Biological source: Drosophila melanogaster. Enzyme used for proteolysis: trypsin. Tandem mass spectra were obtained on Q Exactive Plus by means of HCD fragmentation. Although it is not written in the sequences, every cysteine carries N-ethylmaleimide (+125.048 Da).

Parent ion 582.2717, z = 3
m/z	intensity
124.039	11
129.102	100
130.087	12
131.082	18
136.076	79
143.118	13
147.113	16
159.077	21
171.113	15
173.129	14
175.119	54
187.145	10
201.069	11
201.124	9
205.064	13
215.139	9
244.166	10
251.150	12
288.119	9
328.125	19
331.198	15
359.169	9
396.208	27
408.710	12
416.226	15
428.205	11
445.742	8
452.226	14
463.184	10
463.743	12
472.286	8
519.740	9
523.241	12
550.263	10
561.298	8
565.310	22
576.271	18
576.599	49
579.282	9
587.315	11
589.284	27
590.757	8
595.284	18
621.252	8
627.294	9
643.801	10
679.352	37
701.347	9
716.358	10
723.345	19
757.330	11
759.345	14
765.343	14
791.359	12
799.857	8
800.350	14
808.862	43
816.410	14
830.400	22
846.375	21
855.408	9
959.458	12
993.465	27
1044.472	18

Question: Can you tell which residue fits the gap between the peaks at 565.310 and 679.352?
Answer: Between the peaks lies a gap of 114.042, matching asparagine (N), for which the residue mass is 114.043.

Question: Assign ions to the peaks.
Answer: {"imm(Y)": 136.076, "y_1": 175.119, "y_6(2+)": 408.710, "y_3": 452.226, "y_4": 565.310, "precursor-18(3+)": 576.271, "precursor-17(3+)": 576.599, "y_8(2+)": 579.282, "b_9(2+)": 590.757, "y_9(2+)": 643.801, "y_5": 679.352, "b_6": 701.347, "y_11(2+)": 765.343, "y_12-18(2+)": 799.857, "y_12-17(2+)": 800.350, "y_12(2+)": 808.862, "y_6": 816.410, "y_7": 1044.472}

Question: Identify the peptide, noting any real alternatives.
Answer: KSNEELCHNLNYR
Assignment confidence: high